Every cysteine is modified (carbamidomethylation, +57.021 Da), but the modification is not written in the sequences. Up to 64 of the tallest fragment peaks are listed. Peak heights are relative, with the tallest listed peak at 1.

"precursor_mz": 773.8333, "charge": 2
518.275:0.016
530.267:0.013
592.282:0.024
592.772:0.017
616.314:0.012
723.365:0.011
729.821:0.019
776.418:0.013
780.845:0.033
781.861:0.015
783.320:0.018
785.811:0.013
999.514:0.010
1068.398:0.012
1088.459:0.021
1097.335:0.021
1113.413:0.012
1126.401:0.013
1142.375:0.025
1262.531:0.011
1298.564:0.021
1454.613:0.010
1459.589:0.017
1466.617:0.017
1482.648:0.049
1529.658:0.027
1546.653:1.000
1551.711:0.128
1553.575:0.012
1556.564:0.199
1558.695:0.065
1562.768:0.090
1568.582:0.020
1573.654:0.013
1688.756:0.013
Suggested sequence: M(ox)TDPNQCVICHR (tentative, 60%)
Peak annotations:
518.275:0.016 (?)
530.267:0.013 (?)
592.282:0.024 (y9++)
592.772:0.017 (?)
616.314:0.012 (?)
723.365:0.011 (?)
729.821:0.019 (?)
776.418:0.013 (?)
780.845:0.033 (?)
781.861:0.015 (?)
783.320:0.018 (?)
785.811:0.013 (?)
999.514:0.010 (?)
1068.398:0.012 (?)
1088.459:0.021 (?)
1097.335:0.021 (?)
1113.413:0.012 (?)
1126.401:0.013 (?)
1142.375:0.025 (?)
1262.531:0.011 (?)
1298.564:0.021 (y10)
1454.613:0.010 (?)
1459.589:0.017 (?)
1466.617:0.017 (?)
1482.648:0.049 (?)
1529.658:0.027 (?)
1546.653:1.000 (parent)
1551.711:0.128 (?)
1553.575:0.012 (?)
1556.564:0.199 (?)
1558.695:0.065 (?)
1562.768:0.090 (?)
1568.582:0.020 (?)
1573.654:0.013 (?)
1688.756:0.013 (?)

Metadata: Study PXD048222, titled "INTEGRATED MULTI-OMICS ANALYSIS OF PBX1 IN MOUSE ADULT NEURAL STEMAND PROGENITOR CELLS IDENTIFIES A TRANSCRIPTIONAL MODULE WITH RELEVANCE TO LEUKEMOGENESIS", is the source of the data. The sample originates from Mus musculus. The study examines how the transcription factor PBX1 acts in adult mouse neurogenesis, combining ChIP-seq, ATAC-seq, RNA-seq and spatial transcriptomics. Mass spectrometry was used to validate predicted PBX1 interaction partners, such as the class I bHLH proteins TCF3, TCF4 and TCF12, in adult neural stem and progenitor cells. Proteins were cut into peptides with trypsin. For these measurements the instrument was timsTOF Pro 2. Fragment peaks have been charge-reduced to 1+ wherever their charge could be determined.